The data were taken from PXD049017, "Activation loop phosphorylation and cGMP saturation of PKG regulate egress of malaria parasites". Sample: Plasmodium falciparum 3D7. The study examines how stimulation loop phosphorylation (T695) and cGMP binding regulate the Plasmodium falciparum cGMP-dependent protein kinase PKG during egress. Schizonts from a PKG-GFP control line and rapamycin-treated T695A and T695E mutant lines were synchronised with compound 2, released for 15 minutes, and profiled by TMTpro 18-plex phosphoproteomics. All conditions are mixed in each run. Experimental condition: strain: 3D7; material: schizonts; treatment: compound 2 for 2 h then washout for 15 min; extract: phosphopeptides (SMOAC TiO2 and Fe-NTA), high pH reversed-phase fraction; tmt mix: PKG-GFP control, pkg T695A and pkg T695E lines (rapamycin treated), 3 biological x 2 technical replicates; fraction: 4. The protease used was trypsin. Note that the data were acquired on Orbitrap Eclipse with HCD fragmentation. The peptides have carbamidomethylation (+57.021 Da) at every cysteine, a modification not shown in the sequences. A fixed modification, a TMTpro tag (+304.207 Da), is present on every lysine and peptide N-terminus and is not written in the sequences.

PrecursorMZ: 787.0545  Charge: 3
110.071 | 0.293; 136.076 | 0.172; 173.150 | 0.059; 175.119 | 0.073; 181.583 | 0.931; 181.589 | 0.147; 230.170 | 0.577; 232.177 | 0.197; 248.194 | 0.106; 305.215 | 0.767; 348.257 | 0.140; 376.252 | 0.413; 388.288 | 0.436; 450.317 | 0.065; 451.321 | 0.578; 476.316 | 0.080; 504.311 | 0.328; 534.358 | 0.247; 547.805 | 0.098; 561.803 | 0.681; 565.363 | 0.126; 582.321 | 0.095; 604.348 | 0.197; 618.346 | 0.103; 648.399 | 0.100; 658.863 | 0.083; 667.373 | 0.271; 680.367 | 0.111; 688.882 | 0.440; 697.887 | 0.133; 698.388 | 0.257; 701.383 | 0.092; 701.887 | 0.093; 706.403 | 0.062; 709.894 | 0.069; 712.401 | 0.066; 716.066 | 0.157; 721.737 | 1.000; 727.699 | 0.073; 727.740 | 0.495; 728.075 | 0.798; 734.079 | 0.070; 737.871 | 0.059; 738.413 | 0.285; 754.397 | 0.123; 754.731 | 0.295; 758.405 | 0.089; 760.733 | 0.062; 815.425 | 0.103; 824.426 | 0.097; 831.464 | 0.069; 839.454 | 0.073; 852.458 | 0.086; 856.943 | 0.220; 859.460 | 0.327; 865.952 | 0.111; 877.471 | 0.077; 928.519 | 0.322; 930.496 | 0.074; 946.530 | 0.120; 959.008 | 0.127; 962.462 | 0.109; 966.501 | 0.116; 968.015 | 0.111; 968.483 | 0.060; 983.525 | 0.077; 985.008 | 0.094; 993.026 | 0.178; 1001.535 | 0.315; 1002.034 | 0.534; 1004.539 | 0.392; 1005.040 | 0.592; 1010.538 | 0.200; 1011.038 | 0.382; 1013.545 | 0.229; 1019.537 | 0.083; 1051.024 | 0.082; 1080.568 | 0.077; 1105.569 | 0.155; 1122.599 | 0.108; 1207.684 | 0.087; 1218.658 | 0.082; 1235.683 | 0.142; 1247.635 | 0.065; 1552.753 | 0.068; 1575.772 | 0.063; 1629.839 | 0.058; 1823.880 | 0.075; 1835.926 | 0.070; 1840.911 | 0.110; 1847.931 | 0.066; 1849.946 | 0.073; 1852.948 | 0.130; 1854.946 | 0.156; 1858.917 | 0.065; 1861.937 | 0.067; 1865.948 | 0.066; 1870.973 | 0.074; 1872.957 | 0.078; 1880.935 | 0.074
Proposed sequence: AQYANNRIPS(ph)NNT(ph)K
Match probability: 0.99
Modifications: phosphorylation on S10 and phosphorylation on T13
Molecular formula: C82[13C]14H159N25[15N]4O35P2
Theoretical neutral mass: 2358.1380 Da
Error: +1.6 ppm
Share of listed intensity explained: 30%
Backbone bonds with an ion: 9 of 13
Observed mass: 2358.142 Da
Assigned peaks: 136.076 imm. Y, 305.215 tag ion, 348.257 a1, 376.252 b1, 451.321 y1, 476.316 a2, 504.311 b2, 534.358 y2-H3PO4, 561.803 b7++, 618.346 b8++, 648.399 y3-H3PO4, 667.373 b3, 701.383 b10-H3PO4++, 701.887 b10-H3PO4++ 13C, 738.413 b4, 754.397 precursor-H3PO4+++, 754.731 precursor-H3PO4+++ 13C, 758.405 b11-H3PO4++, 815.425 b12-H3PO4++, 852.458 b5, 966.501 b6, 1105.569 b7-NH3, 1122.599 b7, 1207.684 a8, 1218.658 b8-NH3, 1235.683 b8, 1629.839 b12-H3PO4